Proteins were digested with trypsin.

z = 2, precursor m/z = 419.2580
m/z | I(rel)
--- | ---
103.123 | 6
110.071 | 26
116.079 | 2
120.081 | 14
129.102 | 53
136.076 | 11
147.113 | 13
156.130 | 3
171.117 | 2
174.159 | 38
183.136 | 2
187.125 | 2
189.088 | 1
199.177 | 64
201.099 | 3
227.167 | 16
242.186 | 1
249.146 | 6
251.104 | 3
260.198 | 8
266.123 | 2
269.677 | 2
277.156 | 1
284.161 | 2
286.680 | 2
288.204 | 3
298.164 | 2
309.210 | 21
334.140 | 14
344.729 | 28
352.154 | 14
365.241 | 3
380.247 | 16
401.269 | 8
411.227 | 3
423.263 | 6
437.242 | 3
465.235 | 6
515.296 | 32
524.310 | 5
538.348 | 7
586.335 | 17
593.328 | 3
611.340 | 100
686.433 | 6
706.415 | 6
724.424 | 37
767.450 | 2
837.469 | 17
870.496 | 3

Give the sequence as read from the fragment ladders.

Converting the precursor at m/z 419.2580 (2+) to neutral mass gives 836.501 Da.

Beginning at water plus a proton (19.018), read the y ions from the C-terminus:
y1 147.113: +128.095 = K
y2 260.198: +113.085 = L/I
y3 423.263: +163.065 = Y
y4 524.310: +101.047 = T
y5 611.340: +87.030 = S
y6 724.424: +113.084 = L/I
The last y ion falls 113.08 short of MH+, which corresponds to L/I

LLSTYIK matches; calculated mass 836.501 Da. Note that the steps do not separate L from I.

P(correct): 0.99
Ion assignments:
m/z 129.10: y1-H2O
m/z 136.08: Y immonium
m/z 147.11: y1
m/z 199.18: a2
m/z 242.19: y2-H2O
m/z 260.20: y2
m/z 334.14: int(STY-H2O)
m/z 352.15: int(STY)
m/z 423.26: y3
m/z 465.24: int(LSTY)
m/z 524.31: y4
m/z 593.33: y5-H2O
m/z 611.34: y5
m/z 706.42: y6-H2O
m/z 724.42: y6